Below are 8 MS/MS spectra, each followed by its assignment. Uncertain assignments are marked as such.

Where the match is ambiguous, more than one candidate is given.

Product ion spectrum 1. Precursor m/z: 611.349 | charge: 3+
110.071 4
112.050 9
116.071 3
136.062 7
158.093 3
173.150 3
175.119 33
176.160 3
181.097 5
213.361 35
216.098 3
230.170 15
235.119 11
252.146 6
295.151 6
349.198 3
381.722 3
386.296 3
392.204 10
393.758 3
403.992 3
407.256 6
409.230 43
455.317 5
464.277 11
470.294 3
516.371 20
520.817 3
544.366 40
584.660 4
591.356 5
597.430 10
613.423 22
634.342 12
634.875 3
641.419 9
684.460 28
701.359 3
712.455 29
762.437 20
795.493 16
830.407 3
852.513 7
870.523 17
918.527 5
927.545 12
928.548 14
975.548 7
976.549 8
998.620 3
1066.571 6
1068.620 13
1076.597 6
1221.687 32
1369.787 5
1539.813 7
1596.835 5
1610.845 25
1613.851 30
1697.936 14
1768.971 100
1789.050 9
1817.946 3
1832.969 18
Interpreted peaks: no assignments
Assignment: none found

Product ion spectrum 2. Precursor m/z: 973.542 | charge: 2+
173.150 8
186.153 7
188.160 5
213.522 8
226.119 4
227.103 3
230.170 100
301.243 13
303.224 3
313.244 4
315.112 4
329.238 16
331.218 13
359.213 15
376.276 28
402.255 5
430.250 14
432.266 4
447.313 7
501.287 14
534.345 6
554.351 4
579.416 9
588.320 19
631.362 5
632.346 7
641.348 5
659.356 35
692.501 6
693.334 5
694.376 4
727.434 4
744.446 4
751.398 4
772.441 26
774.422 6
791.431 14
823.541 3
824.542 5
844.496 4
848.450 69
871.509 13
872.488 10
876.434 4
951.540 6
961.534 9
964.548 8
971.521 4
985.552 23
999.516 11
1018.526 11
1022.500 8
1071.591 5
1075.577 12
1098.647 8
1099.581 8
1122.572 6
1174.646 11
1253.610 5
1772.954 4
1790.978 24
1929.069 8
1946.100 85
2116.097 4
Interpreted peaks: no assignments
Assignment: not identified

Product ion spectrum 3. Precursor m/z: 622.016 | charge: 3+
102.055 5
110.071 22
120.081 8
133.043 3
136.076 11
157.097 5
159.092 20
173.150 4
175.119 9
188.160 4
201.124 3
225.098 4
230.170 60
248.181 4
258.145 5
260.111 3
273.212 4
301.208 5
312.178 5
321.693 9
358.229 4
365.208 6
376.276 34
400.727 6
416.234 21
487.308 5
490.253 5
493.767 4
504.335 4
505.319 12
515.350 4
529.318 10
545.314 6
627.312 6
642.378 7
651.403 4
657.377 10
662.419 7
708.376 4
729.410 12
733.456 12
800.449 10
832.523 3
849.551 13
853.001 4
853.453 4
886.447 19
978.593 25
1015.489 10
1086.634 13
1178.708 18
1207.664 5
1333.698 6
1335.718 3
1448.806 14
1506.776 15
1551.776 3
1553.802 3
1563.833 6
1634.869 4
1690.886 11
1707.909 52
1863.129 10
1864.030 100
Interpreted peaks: no assignments
Assignment: not identified

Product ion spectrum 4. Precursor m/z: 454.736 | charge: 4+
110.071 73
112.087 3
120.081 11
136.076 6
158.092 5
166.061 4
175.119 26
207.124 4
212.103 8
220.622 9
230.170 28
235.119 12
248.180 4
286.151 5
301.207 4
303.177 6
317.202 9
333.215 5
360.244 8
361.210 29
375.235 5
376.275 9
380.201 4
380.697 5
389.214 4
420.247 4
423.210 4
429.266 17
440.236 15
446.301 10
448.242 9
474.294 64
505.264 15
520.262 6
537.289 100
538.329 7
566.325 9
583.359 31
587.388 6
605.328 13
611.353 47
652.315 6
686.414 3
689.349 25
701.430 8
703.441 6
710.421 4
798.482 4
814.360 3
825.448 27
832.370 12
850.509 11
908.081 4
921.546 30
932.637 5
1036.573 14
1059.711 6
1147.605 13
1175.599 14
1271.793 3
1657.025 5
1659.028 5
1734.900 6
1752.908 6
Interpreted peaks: no assignments
Assignment: none found

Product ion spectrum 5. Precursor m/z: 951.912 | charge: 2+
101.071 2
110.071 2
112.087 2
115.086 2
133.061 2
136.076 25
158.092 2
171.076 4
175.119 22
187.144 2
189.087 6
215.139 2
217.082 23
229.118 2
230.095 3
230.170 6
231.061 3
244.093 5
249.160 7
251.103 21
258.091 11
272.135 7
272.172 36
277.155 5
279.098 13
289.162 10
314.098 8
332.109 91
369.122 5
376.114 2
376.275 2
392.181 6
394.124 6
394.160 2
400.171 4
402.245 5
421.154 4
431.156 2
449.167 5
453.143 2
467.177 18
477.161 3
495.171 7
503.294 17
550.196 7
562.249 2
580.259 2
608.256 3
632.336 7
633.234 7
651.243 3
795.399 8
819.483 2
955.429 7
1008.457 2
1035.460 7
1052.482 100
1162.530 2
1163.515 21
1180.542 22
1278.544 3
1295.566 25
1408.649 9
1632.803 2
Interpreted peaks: no assignments
Assignment: not identified

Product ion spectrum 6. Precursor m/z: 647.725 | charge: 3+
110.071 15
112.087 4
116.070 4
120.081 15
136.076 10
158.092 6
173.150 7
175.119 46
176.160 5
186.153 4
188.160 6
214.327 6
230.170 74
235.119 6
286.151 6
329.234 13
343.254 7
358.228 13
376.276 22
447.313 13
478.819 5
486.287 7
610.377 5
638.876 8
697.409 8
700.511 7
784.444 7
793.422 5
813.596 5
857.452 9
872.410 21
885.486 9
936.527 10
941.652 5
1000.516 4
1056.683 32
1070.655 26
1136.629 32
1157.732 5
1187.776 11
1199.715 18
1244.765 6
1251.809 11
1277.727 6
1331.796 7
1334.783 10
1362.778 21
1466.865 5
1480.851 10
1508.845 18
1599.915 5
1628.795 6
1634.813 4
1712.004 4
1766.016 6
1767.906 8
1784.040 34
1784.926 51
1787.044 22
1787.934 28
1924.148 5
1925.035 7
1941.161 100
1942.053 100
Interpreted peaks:
112.087: imm R-NH3
158.092: y1-NH3
175.119: y1
230.170: whole tag
343.254: b1
700.511: b2
1941.161: prec
Assignment: (tmt)-LK(tmt)VC(cam)PIC(cam)QVPIR
Probability correct: 0.35

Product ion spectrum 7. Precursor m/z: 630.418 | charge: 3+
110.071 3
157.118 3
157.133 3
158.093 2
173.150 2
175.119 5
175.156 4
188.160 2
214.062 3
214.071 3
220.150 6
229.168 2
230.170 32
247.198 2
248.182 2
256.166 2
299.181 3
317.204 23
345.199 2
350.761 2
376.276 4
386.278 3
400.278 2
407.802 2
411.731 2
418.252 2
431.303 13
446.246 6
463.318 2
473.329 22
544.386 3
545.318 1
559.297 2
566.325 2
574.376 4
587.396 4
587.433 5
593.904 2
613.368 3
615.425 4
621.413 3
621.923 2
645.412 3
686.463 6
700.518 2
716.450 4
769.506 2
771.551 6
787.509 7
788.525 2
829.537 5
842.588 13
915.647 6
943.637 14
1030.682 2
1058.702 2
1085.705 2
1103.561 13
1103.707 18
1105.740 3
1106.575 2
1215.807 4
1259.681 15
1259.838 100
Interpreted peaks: no assignments
Assignment: unassigned

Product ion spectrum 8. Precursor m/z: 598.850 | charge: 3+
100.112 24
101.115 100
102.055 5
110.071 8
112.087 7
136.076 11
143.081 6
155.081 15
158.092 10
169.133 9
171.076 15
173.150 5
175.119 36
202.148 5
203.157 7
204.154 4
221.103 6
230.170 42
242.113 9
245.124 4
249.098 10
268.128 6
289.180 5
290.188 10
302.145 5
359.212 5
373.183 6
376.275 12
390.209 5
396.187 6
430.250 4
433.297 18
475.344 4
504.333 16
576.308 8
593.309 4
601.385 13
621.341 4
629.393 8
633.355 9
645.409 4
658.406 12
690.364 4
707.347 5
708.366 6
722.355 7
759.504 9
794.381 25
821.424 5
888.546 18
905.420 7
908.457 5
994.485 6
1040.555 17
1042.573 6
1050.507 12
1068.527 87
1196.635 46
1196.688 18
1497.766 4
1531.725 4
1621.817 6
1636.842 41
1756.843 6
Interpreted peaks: no assignments
Assignment: no peptide assigned

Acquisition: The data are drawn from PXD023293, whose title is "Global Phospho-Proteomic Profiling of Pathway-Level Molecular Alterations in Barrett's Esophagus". The biological material was derived from Homo sapiens. Proteins were proteolysed with trypsin. The spectra were recorded on Q Exactive HF-X. Peaks come from MaxQuant's processed lists, in which most multiply charged fragments are given as 1+.